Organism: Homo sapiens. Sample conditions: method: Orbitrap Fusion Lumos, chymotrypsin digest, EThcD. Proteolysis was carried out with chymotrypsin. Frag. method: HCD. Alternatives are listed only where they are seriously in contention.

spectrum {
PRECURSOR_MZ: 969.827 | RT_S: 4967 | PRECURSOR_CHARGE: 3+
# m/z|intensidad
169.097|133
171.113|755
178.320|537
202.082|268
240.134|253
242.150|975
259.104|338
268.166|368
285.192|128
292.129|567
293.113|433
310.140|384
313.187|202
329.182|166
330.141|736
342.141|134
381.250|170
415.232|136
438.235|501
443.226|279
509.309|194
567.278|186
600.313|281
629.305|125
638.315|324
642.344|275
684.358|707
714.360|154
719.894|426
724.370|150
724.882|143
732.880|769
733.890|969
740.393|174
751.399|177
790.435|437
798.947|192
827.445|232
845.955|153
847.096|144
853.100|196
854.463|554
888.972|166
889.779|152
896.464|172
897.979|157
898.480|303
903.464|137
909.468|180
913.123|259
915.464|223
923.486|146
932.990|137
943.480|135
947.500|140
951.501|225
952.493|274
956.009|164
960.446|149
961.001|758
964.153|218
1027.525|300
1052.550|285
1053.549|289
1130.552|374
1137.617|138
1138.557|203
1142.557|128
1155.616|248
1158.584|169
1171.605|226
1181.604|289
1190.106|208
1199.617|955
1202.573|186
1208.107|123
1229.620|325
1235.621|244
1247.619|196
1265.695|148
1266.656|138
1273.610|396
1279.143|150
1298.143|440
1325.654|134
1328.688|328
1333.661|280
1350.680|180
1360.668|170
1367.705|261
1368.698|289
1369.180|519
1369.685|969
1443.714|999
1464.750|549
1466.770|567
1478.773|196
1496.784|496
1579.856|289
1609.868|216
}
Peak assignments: 1443.71 = b14, 242.15 = b3, 1369.69 = y24++ isotope, 732.88 = y12++, 171.11 = b2, 684.36 = y11++, 292.13 = y2-H2O, 1464.75 = y12, 1369.18 = y24++, 438.24 = y3, 1298.14 = y22++, 293.11 = y2-NH3, 310.14 = y2, 1130.55 = b11, 1328.69 = b13, 1229.62 = b12, 638.32 = y5, 1053.55 = y18++, 1181.60 = y20-NH3++, 1368.70 = y11 isotope, 1333.66 = y23++, 1367.71 = y11, 913.12 = y24+++, 1235.62 = b23++, 964.15 = precursor-NH3+++, 1190.11 = y20++, 1138.56 = y9, 313.19 = b4, 1247.62 = y21++, 567.28 = y4, 1350.68 = y11-NH3, 751.40 = y6, 1360.67 = y24-NH3++, 329.18 = AKE internal, 714.36 = PTKC[Carbamidomethyl]NL internal, 724.37 = y12-NH3++, 1266.66 = y10, 285.19 = a4
Potential peptides:
1. AVAATDC[Carbamidomethyl]IAKEVVDPTKC[Carbamidomethyl]NLLAEKQY (very high)
Modified residues: carbamidomethylation on C7 and carbamidomethylation on C18 | Formula: C125H207N33O42S2 | Calculated mass: 2906.4518 Da | Bond coverage: 18 of 25 | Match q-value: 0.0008 | Protein: Alpha-2-HS-glycoprotein (AHSG, P12763) | Residues: 202-227 | Observed mass: 2906.459 Da | Residues whose order the peaks leave open: A1-V2, C7-I8, A9-E11, C18-L20, Q25-Y26